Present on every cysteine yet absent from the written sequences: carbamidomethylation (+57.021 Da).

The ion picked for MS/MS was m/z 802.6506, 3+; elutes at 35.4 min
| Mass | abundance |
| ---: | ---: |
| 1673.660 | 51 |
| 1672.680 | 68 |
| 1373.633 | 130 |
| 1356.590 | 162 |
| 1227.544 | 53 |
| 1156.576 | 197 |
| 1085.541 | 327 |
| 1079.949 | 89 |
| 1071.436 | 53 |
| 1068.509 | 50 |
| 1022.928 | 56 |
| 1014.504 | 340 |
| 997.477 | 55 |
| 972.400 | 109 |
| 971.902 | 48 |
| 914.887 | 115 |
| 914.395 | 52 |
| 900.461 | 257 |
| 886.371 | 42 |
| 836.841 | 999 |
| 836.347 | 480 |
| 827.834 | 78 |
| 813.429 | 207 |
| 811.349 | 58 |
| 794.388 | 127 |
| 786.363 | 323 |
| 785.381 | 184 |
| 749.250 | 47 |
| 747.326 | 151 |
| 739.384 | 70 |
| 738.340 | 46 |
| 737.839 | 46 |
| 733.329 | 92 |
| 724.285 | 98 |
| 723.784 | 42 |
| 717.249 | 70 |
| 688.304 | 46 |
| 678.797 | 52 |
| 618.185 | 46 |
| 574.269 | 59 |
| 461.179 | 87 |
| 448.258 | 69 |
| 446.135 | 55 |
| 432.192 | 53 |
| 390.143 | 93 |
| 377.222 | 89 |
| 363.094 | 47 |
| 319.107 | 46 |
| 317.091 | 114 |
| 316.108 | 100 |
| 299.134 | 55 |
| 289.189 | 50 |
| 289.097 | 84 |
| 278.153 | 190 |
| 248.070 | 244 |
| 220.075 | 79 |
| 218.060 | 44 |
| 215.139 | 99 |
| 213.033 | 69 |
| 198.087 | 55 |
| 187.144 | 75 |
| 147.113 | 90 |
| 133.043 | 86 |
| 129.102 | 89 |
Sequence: no peptide assigned

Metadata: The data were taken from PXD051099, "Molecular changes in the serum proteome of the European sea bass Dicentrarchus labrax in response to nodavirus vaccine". Derived from Dicentrarchus labrax. Serum proteins run briefly into SDS-PAGE, excised as a single band, trypsin digested; peptides separated by reverse-phase nanoLC (Vanquish Neo) and analysed label-free on an Orbitrap Exploris 480. Sample details: material: blood serum. Cleaved with trypsin. MS instrument: Orbitrap Exploris 480.